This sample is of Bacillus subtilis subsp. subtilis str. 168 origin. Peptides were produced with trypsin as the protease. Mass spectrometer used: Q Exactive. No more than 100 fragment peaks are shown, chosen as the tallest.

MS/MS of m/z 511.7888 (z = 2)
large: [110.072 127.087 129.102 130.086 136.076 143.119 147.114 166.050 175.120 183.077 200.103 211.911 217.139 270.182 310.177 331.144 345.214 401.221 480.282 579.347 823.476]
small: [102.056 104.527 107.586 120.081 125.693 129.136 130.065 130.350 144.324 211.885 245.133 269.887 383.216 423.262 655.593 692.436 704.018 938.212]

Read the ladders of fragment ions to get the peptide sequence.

The 2+ precursor ion, m/z 511.7888, has neutral mass 1021.563 Da.

y ions: C-terminus first, starting mass water plus a proton (19.018):
y1 147.114: +128.096 = K
y2 310.177: +163.063 = Y
y3 423.262: +113.085 = L/I
y4 480.282: +57.020 = G
y5 579.347: +99.065 = V
y6 692.436: +113.089 = L/I
y7 823.476: +131.040 = M
Delta mass, final y ion to intact peptide (MH+): 199.09 = a gap that fits A + Q (order open)

b ions in order from the N-terminus, measured from a proton (1.007):
b2 200.103: +199.096 = a gap that fits A + Q (order open)
b3 331.144: +131.041 = M

Sequence with mass gaps: [199.096 Da]MLVGLYK. L is written for L/I.

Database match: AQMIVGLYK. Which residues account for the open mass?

199.096: AQ, 199.096 by calculation
The whole peptide comes to 1021.563 Da, against 1021.563 measured.

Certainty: confident
Identified fragments: 129.102: y1-H2O, 130.086: y1-NH3, 136.076: Y immonium, 147.114: y1, 183.077: b2-NH3, 200.103: b2, 217.139: int MI-CO, 245.133: int MI, 270.182: int IVG, 310.177: y2, 331.144: b3, 401.221: int MIVG, 423.262: y3, 480.282: y4, 579.347: y5, 692.436: y6, 823.476: y7